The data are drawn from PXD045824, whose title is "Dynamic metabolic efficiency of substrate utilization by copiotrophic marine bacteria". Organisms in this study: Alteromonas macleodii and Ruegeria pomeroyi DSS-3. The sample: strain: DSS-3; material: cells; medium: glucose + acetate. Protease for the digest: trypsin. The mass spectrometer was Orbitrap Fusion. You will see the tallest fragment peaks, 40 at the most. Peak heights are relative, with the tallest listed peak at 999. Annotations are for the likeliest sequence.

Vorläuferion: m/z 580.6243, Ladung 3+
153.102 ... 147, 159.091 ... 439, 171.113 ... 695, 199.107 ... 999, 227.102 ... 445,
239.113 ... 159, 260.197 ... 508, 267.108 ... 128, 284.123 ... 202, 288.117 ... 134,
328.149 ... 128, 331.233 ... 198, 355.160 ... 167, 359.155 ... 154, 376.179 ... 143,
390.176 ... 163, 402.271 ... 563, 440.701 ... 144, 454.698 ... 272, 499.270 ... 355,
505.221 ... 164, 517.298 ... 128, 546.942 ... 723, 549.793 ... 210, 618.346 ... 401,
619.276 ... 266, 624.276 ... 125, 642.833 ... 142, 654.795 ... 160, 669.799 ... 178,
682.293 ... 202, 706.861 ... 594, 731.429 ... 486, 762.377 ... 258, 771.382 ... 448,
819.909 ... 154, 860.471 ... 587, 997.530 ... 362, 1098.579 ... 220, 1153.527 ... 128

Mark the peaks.
260.20 is y2, 331.23 is y3, 402.27 is y4, 517.30 is y5, 618.35 is y6, 731.43 is y7, 860.47 is y8, 997.53 is y9, 499.27 is y9^2, 1098.58 is y10, 549.79 is y10^2, 642.83 is y11^2, 706.86 is y13^2, 771.38 is y14^2, 819.91 is y15^2, 546.94 is y15^3, 199.11 is b2, 328.15 is b3, 440.70 is b8^2, 505.22 is b9^2, 669.80 is b12^2, 762.38 is y14-H2O^2, 624.28 is b6-H2O, 171.11 is a2, 227.10 is int. PE, 239.11 is int. TH, 267.11 is int. HE, 284.12 is int. PEG, 288.12 is int. TDA, 355.16 is int. PEGA, 359.16 is int. TDAA, 159.09 is immonium W

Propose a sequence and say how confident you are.
TPEGAWTHEITDAALK
Reliability: almost certain